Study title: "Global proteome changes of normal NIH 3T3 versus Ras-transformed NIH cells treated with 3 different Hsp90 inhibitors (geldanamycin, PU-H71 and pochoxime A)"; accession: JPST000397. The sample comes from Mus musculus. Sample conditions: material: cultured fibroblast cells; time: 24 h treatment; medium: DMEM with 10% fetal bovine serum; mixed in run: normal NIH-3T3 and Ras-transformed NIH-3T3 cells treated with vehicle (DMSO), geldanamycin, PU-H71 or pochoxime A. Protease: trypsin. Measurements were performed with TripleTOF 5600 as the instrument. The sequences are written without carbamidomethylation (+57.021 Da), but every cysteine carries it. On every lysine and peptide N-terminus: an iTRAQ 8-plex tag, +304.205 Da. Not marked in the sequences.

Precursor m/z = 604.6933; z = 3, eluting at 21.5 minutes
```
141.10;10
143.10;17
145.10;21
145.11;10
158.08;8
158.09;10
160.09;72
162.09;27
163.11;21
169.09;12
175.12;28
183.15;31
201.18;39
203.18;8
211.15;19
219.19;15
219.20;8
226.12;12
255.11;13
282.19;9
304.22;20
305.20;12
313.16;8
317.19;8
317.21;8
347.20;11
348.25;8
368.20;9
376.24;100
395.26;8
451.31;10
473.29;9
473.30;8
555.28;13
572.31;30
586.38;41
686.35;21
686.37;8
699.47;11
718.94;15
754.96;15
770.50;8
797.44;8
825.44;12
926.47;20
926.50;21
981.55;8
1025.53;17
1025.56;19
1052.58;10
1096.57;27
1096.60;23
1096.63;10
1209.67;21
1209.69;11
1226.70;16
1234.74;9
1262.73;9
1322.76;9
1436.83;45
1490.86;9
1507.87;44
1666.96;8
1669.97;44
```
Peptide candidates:
* APIIAVTRNPQTAR [99%]
Modifications: only the fixed ones
Monoisotopic mass: 1811.0684 Da
Bond coverage: 9 of 13
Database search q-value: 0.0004
From protein: Pyruvate kinase PKM (Pkm, P52480)
Protein positions: 448-461
Protein's organism: Mus musculus
Peak annotations:
```
141.10;10 = ?
143.10;17 = ?
145.10;21 = ?
145.11;10 = ?
158.08;8 = ?
158.09;10 = y1-17
160.09;72 = ?
162.09;27 = ?
163.11;21 = ?
169.09;12 = ?
175.12;28 = y1
183.15;31 = ?
201.18;39 = ?
203.18;8 = ?
211.15;19 = ?
219.19;15 = ?
219.20;8 = ?
226.12;12 = ?
255.11;13 = ?
282.19;9 = ?
304.22;20 = ?
305.20;12 = ?
313.16;8 = ?
317.19;8 = ?
317.21;8 = ?
347.20;11 = y3
348.25;8 = a1
368.20;9 = int. RNP
376.24;100 = b1
395.26;8 = int. PIIA
451.31;10 = ?
473.29;9 = ?
473.30;8 = b2
555.28;13 = y5-17
572.31;30 = y5
586.38;41 = b3
686.35;21 = y6
686.37;8 = ?
699.47;11 = b4
718.94;15 = ?
754.96;15 = ?
770.50;8 = b5
797.44;8 = ?
825.44;12 = y7-17
926.47;20 = y8-17
926.50;21 = ?
981.55;8 = ?
1025.53;17 = ?
1025.56;19 = y9-17
1052.58;10 = ?
1096.57;27 = ?
1096.60;23 = y10-17
1096.63;10 = ?
1209.67;21 = y11-17
1209.69;11 = ?
1226.70;16 = y11
1234.74;9 = ?
1262.73;9 = ?
1322.76;9 = y12-17
1436.83;45 = y13
1490.86;9 = ?
1507.87;44 = ?
1666.96;8 = ?
1669.97;44 = ?
```